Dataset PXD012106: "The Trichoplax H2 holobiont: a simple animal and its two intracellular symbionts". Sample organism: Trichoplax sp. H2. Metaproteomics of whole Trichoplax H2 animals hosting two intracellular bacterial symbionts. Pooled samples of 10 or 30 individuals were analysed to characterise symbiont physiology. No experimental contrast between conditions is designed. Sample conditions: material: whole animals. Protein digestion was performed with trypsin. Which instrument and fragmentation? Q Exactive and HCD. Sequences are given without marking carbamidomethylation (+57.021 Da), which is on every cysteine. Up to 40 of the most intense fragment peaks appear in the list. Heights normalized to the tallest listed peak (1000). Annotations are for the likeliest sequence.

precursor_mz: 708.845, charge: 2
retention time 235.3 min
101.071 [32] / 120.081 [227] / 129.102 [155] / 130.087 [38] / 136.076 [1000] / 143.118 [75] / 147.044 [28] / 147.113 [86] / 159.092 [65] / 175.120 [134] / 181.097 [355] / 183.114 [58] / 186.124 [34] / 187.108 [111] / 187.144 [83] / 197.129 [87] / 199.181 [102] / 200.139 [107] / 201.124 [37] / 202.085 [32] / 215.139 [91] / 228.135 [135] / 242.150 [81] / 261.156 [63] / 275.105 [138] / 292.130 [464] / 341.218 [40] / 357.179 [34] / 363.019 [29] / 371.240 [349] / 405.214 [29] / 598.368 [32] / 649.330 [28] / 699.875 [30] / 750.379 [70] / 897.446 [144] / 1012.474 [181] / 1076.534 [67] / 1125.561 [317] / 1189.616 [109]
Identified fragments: 136.076 is immonium Y | 292.130 is b(2) | 371.240 is y(3) | 1125.561 is y(9) | 120.081 is immonium F | 1012.474 is y(8) | 897.446 is y(7) | 275.105 is b(2)-NH3 | 175.120 is y(1) | 197.129 is int PV | 242.150 is int QL | 750.379 is y(6) | 357.179 is int QLD | 101.071 is immonium Q | 405.214 is b(3) | 649.330 is y(5)
Best match: YQLDFTYDPVR 0.99
Molecular formula: C66H93N15O20; Share of listed intensity explained: 63%; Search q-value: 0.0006; Stretches of unproven order: Y1-Q2, Y7-D8, P9-V10